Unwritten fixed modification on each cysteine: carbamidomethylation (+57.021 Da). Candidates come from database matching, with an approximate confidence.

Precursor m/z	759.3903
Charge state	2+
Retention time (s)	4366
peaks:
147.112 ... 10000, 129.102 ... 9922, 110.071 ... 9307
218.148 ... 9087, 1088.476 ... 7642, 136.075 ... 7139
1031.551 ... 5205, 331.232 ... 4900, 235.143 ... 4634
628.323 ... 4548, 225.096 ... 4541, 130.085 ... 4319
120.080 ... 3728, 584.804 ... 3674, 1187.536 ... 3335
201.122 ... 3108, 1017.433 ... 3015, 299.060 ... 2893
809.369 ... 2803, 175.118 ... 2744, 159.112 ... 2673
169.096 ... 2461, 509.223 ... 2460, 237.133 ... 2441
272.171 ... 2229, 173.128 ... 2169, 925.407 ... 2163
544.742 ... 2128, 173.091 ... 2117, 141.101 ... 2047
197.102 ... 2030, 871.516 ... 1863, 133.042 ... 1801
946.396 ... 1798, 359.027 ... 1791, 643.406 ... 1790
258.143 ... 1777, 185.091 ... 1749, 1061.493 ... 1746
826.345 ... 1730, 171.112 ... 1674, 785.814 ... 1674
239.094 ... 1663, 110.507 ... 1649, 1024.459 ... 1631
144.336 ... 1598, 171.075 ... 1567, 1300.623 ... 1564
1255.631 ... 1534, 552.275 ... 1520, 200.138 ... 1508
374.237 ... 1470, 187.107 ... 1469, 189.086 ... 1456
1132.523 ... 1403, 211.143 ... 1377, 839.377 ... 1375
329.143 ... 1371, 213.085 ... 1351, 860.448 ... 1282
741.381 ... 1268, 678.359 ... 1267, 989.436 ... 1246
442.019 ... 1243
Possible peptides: {"YVSHCLDAAAVLAK": "99%"}
Mods: only the fixed ones
Calculated monoisotopic mass: 1516.7708 Da
Share of listed intensity explained: 68%
Cleavages seen: 11 of 13
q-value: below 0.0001
Species: Sparus aurata
Fragment assignments: y1 = 147.112, y1-H2O = 129.102, immonium H = 110.071, y2 = 218.148, b10 = 1088.476, immonium Y = 136.075, y10 = 1031.551, y3 = 331.232, a2 = 235.143, y12++ = 628.323, int. SH = 225.096, y1-NH3 = 130.085, y11++ = 584.804, b11 = 1187.536, y2-NH3 = 201.122, b9 = 1017.433, int. VS-CO = 159.112, int. VS-H2O = 169.096, b9++ = 509.223, b10++ = 544.742, int. SH-CO = 197.102, y9 = 871.516, immonium C(cam) = 133.042, b8 = 946.396, y7 = 643.406, int. AV = 171.112, b12 = 1300.623, y12 = 1255.631, y2-H2O = 200.138, int. VS = 187.107, int. DAAA = 329.143, a9 = 989.436

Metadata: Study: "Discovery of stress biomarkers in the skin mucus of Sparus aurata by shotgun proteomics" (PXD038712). The biological material was derived from Sparus aurata. Experimental condition: material: skin mucus; treatment: hypoxia. Proteolysis: trypsin. The mass spectrometer was Q Exactive.